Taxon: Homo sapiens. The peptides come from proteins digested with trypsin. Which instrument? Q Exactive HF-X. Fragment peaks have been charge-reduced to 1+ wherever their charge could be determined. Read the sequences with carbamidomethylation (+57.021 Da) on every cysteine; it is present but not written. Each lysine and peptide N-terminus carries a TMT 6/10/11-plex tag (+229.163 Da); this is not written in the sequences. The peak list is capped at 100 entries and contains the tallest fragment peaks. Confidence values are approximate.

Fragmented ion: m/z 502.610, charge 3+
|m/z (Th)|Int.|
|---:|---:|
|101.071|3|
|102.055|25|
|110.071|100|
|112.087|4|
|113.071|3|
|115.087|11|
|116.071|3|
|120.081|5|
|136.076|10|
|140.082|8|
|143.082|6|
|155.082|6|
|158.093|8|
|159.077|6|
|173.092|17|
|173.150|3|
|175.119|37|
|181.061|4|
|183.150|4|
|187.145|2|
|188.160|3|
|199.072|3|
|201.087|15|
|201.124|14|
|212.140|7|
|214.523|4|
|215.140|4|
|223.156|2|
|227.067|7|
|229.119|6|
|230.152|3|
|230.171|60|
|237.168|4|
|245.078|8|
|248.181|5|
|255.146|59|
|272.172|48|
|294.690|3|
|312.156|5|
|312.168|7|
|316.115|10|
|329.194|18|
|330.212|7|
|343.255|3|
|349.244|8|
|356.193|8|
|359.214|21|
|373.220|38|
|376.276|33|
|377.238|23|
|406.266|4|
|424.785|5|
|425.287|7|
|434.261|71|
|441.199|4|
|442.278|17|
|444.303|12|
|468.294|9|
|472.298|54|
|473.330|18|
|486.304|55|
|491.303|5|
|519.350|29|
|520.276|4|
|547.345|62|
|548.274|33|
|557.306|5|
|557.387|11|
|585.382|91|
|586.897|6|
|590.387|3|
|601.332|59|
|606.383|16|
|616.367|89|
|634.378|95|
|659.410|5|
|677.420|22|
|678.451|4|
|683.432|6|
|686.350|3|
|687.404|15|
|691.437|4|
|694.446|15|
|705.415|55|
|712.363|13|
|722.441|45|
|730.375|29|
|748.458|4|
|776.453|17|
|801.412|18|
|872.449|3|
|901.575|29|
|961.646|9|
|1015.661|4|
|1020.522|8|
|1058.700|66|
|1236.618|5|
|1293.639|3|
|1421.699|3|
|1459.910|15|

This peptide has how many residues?
12 residues in total.

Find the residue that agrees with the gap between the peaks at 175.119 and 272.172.
Taking the difference yields 97.053, in agreement with proline (P), residue mass 97.053.

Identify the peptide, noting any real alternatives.
FGLSAAEDITPR, probability 99%

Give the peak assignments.
b4 = 634.378, b4-H2O = 616.367, b2 = 434.261, b3 = 547.345, cleaved tag = 230.171, y5 = 601.332, y2-NH3 = 255.146, y4 = 486.304, b5 = 705.415, y2 = 272.172, y3 = 373.220, y1 = 175.119, a3 = 519.350, y6 = 730.375, Imm-E = 102.055, b1 = 377.238, a5 = 677.420, y7 = 801.412, b6 = 776.453, int AE-CO = 173.092, a4 = 606.383, int AE = 201.087, b5-H2O = 687.404, int LS = 201.124, y6-H2O = 712.363, int AA-CO = 115.087, int AED = 316.115, y4-H2O = 468.294, y1-NH3 = 158.093, y3-NH3 = 356.193, int ED = 245.078, b8 = 1020.522, a1 = 349.244, int ED-H2O = 227.067, int AA = 143.082, int DI = 229.119, int SA = 159.077, Imm-F = 120.081, int IT = 215.140, a2 = 406.266, a6 = 748.458, Imm-R-NH3 = 112.087, y8 = 872.449, int IT-CO = 187.145

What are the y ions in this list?
y1, y2, y3, y4, y5, y6, y7 and y8.

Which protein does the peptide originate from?
Protein PAXX (PAXX, Q9BUH6), residues 64 to 75.